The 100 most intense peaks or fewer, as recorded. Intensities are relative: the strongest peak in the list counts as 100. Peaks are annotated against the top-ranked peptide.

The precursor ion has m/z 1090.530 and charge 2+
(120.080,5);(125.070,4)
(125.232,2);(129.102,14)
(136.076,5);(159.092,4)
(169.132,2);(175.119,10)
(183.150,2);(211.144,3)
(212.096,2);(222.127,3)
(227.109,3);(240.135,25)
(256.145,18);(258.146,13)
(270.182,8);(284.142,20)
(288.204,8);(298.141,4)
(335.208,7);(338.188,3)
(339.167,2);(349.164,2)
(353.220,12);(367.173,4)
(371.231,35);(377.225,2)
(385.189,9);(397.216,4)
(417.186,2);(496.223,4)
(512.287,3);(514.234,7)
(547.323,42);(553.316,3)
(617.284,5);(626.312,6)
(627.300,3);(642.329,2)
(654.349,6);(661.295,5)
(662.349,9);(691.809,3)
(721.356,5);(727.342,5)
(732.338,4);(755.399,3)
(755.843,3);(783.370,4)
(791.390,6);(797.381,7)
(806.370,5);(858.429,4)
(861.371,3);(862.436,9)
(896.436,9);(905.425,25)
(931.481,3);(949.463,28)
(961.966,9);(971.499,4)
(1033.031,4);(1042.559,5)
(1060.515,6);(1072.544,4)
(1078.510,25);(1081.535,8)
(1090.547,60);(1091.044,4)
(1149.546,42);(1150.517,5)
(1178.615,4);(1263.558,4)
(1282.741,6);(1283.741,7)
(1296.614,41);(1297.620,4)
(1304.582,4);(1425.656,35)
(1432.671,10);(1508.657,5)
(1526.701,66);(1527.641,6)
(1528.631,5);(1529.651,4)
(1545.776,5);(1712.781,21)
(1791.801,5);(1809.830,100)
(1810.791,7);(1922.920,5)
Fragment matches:
* 175.119 = y1
* 547.323 = y5
* 662.349 = y6
* 791.390 = y7
* 862.436 = y8
* 949.463 = y9
* 1078.510 = y10
* 1149.546 = y11
* 1296.614 = y12
* 1425.656 = y13
* 1526.701 = y14
* 1712.781 = y15
* 1809.830 = y16
* 905.425 = y16^2
* 1922.920 = y17
* 961.966 = y17^2
* 258.146 = b2
* 371.231 = b3
* 240.135 = b2-18
* 353.220 = b3-18
* 1081.535 = p-18^2
* 183.150 = internal LP-28
* 211.144 = internal LP
* 256.145 = internal PW-28
* 284.142 = internal PW
* 385.189 = internal PWT
* 514.234 = internal PWTE
* 732.338 = internal PWTEFA
* 120.080 = immonium F
* 159.092 = immonium W
* 1297.620 = y12 13C
Putative peptide: EKLPWTEFAESAEDGLTTR (99%)
Modified residues: none; Molecular formula: C96H146N24O34; Monoisotopic mass: 2179.0433 Da; Explained intensity: 66%; Bond coverage: 14 of 18; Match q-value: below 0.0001; Precursor neutral mass: 2179.045 Da

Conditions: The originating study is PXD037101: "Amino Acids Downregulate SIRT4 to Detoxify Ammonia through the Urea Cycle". The sample was prepared from Mus musculus. Sample details: material: liver; extract: carbamyl-lysine peptide immunoenrichment. Enzymatic digestion was performed using trypsin. Setup: Orbitrap Fusion Lumos, HCD.